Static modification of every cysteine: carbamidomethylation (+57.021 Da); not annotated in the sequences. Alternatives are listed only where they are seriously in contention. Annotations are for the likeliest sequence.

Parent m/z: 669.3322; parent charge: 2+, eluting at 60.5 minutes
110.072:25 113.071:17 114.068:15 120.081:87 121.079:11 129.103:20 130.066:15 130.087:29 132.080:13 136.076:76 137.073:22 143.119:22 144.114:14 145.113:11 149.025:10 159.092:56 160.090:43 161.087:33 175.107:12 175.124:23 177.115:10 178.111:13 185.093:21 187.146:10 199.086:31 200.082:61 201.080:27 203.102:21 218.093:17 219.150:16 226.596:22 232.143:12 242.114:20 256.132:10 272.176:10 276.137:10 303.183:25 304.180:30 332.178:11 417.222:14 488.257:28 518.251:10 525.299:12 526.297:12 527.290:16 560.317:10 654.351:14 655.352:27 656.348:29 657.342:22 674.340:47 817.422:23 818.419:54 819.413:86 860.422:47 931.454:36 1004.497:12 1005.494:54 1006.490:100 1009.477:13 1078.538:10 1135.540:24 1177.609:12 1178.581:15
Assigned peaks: imm(F) at 120.081; imm(W) at 159.092; a2 at 175.107; b2-H2O at 185.093; b2 at 203.102; b3-H2O at 242.114; GFA internal at 276.137; y4 at 417.222; y5 at 488.257; y6 at 674.340; y7 at 860.422; y8 at 931.454; y9 at 1078.538; y10 at 1135.540
Best hit: TTGFAWWAGNAR
Reliability: 99%
Theoretical neutral mass: 1336.6313 Da | Share of listed intensity explained: 26% | Organism: Arabidopsis thaliana | Neutral mass: 1336.650 Da | Termini: one end was not made by the enzyme | Stretches of unproven order: G9-R12

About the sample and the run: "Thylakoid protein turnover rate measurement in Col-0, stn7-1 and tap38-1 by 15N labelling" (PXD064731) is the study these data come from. The sample derives from Arabidopsis thaliana. Conditions of this sample: strain: Col-0; genotype: wild type; treatment: 15N metabolic labelling. Protein digestion was performed with trypsin. The spectra come from Orbitrap Exploris 240, and fragmentation was by HCD.